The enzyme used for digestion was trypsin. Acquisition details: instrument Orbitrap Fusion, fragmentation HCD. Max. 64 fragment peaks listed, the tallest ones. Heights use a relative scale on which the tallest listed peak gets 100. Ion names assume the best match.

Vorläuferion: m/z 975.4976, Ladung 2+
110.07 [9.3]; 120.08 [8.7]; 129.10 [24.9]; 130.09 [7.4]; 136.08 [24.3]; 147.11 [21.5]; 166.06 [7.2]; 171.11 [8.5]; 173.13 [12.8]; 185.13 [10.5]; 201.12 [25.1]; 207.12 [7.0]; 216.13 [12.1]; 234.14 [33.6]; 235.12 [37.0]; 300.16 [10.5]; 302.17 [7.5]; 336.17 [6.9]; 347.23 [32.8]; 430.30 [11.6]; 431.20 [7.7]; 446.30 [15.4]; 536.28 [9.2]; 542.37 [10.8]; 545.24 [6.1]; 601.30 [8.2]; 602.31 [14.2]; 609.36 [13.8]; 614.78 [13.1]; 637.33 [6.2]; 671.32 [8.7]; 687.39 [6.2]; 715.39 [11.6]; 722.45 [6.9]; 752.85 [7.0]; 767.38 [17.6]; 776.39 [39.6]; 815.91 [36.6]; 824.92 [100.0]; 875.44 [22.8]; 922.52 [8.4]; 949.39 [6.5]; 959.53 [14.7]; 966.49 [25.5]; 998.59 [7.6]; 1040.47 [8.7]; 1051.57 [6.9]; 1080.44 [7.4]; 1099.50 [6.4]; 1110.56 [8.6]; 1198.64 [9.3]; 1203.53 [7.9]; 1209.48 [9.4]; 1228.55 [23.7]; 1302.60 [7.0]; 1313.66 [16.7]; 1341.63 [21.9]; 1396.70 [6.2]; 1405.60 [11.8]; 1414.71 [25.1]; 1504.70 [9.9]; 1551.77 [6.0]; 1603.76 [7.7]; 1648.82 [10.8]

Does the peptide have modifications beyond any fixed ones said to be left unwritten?
The answer is no.

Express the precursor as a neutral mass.
From (m/z − 1.00728) × 2 we get 1948.981 Da.

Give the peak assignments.
m/z 147.11: y1 +K
m/z 234.14: y2 +S
m/z 347.23: y3 +L
m/z 446.30: y4 +V
m/z 609.36: y5 +Y
m/z 722.45: y6 +I
m/z 922.52: y8 +AE
m/z 1051.57: y9 +E
m/z 1198.64: y10 +F
m/z 1313.66: y11 +D
m/z 1414.71: y12 +T
m/z 1551.77: y13 +H
m/z 776.39: y13^2
m/z 1648.82: y14 +P
m/z 824.92: y14^2
m/z 875.44: y15^2 +T
m/z 201.12: b2 +SI
m/z 302.17: b3 +T
m/z 536.28: b5 +PH
m/z 637.33: b6 +T
m/z 1099.50: b10
m/z 1228.55: b11 +E
m/z 614.78: b11^2
m/z 1341.63: b12 +I
m/z 671.32: b12^2
m/z 1504.70: b13 +Y
m/z 752.85: b13^2
m/z 1603.76: b14 +V
m/z 129.10: y1-H2O
m/z 130.09: y1-NH3
m/z 216.13: y2-H2O
m/z 1396.70: y12-H2O
m/z 767.38: y13-H2O^2
m/z 815.91: y14-H2O^2
m/z 173.13: a2
m/z 966.49: prec-H2O^2
m/z 207.12: PH-CO internal
m/z 235.12: PH internal
m/z 336.17: TPH internal
m/z 110.07: H immonium
m/z 120.08: F immonium
m/z 136.08: Y immonium

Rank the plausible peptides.
SITPHTDFEAEIYVLSK (confidence 0.99)